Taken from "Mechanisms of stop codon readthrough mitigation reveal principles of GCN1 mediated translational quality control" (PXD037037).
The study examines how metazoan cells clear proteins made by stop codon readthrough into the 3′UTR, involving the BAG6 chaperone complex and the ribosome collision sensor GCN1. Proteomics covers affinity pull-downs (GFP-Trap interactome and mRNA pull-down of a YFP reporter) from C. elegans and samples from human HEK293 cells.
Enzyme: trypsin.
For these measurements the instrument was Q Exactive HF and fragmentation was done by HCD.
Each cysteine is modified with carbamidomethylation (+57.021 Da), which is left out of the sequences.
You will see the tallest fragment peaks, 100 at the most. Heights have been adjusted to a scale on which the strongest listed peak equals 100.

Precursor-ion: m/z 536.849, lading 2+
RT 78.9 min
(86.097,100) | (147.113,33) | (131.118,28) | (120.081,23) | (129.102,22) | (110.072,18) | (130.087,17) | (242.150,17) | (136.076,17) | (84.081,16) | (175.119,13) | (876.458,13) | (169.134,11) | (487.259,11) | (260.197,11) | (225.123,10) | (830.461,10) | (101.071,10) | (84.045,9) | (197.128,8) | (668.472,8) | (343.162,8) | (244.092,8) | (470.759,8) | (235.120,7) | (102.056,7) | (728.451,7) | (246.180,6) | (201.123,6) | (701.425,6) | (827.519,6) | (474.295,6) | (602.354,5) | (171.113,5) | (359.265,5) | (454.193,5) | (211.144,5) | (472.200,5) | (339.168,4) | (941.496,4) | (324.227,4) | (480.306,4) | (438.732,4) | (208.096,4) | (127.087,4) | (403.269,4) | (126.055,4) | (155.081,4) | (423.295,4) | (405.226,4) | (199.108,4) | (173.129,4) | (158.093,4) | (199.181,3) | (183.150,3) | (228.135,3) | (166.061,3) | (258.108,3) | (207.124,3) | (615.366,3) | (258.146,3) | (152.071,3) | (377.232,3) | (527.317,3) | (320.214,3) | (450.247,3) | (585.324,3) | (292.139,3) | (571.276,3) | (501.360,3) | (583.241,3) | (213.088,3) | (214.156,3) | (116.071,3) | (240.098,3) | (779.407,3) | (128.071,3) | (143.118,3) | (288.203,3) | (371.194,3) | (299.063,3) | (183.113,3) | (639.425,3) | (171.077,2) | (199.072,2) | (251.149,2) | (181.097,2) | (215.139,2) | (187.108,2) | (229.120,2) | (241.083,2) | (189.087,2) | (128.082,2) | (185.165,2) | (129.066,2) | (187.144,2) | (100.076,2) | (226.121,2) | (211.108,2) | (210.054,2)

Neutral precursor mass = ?
Neutral mass: 1071.683 Da; formula: (m/z − 1.00728) × 2.

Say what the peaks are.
{"y(1) +K": 147.113, "y(2) +V": 246.180, "y(6)": 668.472, "y(7) 2+ +H": 403.269, "y(9) 2+ +GP": 480.306, "b(2) +LG": 171.113, "b(4) +PH": 405.226, "b(6) +PL": 615.366, "b(7) +I": 728.451, "b(8) +V": 827.519, "y(1)-H2O": 129.102, "y(1)-NH3": 130.087, "a(2)": 143.118, "a(4)": 377.232, "int. GPH": 292.139, "int. PLI": 324.227, "int. PLIV": 423.295, "Imm-K-NH3": 84.081, "Imm-L/I": 86.097, "Imm-H": 110.072}

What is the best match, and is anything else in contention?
{"LGPHPLIVVK": "99%"}

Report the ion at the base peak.
m/z 86.097 is assigned as Imm-L/I, that is, the immonium ion of leucine or isoleucine.

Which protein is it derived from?
PHB domain-containing protein (CELE_T01C8.2, Q22065, Caenorhabditis elegans), residues 58 to 67.